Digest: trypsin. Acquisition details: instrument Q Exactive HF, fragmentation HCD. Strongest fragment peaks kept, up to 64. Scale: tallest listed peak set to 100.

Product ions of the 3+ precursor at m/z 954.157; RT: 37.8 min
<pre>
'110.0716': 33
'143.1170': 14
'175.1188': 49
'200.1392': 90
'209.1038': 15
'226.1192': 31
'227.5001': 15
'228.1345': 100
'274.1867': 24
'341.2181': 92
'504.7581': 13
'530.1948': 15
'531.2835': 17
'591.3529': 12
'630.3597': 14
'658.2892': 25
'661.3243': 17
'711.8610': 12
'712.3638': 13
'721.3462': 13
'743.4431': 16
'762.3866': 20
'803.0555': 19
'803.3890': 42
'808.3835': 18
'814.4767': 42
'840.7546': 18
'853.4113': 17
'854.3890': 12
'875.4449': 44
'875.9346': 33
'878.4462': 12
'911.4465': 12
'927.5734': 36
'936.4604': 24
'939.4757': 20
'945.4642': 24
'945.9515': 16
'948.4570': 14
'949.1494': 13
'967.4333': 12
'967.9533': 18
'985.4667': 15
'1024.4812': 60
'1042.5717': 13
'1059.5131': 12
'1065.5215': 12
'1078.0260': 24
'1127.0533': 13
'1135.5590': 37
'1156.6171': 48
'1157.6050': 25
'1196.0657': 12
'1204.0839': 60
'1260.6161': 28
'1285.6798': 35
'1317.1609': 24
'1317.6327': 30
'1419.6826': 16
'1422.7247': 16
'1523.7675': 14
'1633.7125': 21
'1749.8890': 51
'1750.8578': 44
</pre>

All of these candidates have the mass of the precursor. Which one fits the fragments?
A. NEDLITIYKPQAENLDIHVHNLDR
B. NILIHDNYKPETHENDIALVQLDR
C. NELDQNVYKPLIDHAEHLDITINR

Answer: B

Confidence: confident
Annotated peaks: 175.1188 = y1, 531.2835 = y4, 630.3597 = y5, 743.4431 = y6, 814.4767 = y7, 927.5734 = y8, 1042.5717 = y9, 1156.6171 = y10, 1285.6798 = y11, 1422.7247 = y12, 711.8610 = y12^2, 1523.7675 = y13, 762.3866 = y13^2, 1749.8890 = y15, 875.4449 = y15^2, 939.4757 = y16^2, 1078.0260 = y18^2, 1135.5590 = y19^2, 1204.0839 = y20^2, 1260.6161 = y21^2, 840.7546 = y21^3, 1317.1609 = y22^2, 878.4462 = y22^3, 228.1345 = b2, 341.2181 = b3, 591.3529 = b5, 1059.5131 = b18^2, 1127.0533 = y19-17^2, 803.3890 = b7-17, 200.1392 = a2, 530.1948 = int(HDNY), 110.0716 = imm. H, 712.3638 = y12^2 M+1